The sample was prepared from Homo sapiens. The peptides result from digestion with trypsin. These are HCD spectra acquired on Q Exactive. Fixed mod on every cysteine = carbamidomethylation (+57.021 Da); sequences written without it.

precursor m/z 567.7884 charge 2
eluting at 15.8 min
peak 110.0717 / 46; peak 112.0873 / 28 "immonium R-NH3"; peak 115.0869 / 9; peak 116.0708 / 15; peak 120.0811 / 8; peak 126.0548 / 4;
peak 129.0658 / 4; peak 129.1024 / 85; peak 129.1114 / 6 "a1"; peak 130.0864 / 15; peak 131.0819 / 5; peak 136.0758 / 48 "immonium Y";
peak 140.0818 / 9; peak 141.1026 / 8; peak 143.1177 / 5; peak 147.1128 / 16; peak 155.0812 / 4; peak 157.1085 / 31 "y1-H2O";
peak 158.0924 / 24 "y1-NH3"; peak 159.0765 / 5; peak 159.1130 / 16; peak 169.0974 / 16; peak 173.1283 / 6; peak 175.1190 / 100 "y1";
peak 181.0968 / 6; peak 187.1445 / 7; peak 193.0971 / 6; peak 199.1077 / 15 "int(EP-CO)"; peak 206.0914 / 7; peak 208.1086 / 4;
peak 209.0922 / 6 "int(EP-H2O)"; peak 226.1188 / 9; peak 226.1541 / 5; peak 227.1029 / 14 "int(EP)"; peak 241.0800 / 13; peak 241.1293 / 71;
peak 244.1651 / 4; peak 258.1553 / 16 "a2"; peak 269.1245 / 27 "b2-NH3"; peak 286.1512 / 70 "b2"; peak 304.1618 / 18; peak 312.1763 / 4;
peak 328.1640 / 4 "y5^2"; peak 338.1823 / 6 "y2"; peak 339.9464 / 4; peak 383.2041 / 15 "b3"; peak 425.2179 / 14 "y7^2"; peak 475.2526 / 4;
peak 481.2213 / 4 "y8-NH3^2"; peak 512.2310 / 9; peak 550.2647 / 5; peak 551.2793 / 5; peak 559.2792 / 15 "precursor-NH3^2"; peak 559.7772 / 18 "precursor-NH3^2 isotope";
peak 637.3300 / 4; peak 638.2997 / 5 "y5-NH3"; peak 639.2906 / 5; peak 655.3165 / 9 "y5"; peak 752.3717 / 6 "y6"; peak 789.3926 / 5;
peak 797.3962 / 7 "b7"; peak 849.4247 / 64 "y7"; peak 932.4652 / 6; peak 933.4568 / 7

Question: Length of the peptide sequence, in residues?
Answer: 9 residues long.

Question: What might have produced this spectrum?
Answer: REPPPYGYR [near certain]

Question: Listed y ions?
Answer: y1, y2, y5, y6 and y7.

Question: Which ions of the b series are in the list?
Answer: b2, b3 and b7.